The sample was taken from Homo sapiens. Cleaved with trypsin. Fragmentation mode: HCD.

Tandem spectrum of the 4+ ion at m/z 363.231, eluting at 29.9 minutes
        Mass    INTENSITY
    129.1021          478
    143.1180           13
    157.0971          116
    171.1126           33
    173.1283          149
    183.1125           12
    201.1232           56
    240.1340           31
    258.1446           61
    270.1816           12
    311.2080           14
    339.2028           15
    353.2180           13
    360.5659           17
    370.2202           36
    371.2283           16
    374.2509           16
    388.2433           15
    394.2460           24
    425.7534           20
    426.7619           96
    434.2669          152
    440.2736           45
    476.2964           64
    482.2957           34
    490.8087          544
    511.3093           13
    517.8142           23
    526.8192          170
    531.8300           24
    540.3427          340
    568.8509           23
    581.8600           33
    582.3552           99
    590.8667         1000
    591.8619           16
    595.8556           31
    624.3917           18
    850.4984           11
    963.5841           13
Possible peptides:
1. IGVTVLSRIHARK | 0.99
Modifications: none
Calculated monoisotopic mass: 1448.8940 Da
Cleavages seen: 8 of 12
Source protein: Carbonyl reductase [NADPH] 1 (CBR1, P16152)
Protein positions: 199-211
Taxon: Homo sapiens
Measured neutral mass: 1448.895 Da
Residues the ladder does not order: I1-G2, S7-R8, A11-K13
Peak identities: y(1)-H2O 129.10, a(2) 143.12, int GV 157.10, b(2) 171.11, int VT-CO 173.13, int VT-H2O 183.11, int VT 201.12, int GVT-H2O 240.13, int GVT 258.14, b(3) 270.18, b(4)-H2O 353.22, y(9)+++ 360.57, b(4) 371.23, y(3) 374.25, y(10)+++ 394.25, y(7)-NH3++ 425.75, y(7)++ 434.27, y(8)-NH3++ 482.30, y(8)++ 490.81, y(4) 511.31, y(9)-NH3++ 531.83, y(9)++ 540.34, y(10)-H2O++ 581.86, y(10)-NH3++ 582.36, y(10)++ 590.87, y(5) 624.39, y(7)-NH3 850.50, y(8)-NH3 963.58